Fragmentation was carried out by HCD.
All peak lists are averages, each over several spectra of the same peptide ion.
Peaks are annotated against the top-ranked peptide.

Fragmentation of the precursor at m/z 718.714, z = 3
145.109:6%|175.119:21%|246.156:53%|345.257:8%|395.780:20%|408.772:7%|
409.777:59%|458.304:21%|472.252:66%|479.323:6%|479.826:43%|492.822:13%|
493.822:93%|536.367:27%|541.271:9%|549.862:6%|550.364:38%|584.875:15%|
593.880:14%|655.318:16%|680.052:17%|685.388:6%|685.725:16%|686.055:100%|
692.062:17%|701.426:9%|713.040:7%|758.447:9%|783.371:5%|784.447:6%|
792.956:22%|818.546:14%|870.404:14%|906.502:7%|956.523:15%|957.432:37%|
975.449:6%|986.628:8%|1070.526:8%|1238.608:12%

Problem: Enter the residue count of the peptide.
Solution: The peptide is 15 residues long.

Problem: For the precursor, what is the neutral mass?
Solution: M = (m/z − 1.00728) × 3 = 2153.120 Da.

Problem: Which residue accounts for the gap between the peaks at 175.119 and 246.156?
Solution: For a gap of 71.037, the match is alanine (A), with residue mass 71.037.

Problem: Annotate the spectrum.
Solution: 175.12 (y1); 246.16 (y2); 472.25 (y4); 345.26 (b2^2); 818.55 (b3); 409.78 (b3^2); 458.30 (b4^2); 986.63 (b5); 493.82 (b5^2); 550.36 (b6^2); 593.88 (b7^2); 701.43 (b9^2); 758.45 (b10^2); 541.27 (y5-H3PO4); 655.32 (y6-H3PO4); 783.37 (y7-H3PO4); 870.40 (y8-H3PO4); 957.43 (y9-H3PO4); 1070.53 (y10-H3PO4); 1238.61 (y12-H3PO4); 584.88 (b7-H2O^2); 792.96 (b11-H3PO4^2); 686.06 (parent-H3PO4^3); 713.04 (parent-NH3^3); 145.11 (intact tag)

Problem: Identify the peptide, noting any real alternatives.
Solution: {"[iTRAQ4plex]-K[iTRAQ4plex]K[iTRAQ4plex]EPAISSQNS[Phospho]PEAR": "99%"}

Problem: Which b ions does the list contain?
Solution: b2, b3, b4, b5, b6, b7, b9 and b10.

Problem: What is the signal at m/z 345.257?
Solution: At m/z 345.257: b2^2, corresponding to the first 2 residues (KK), charge 2+.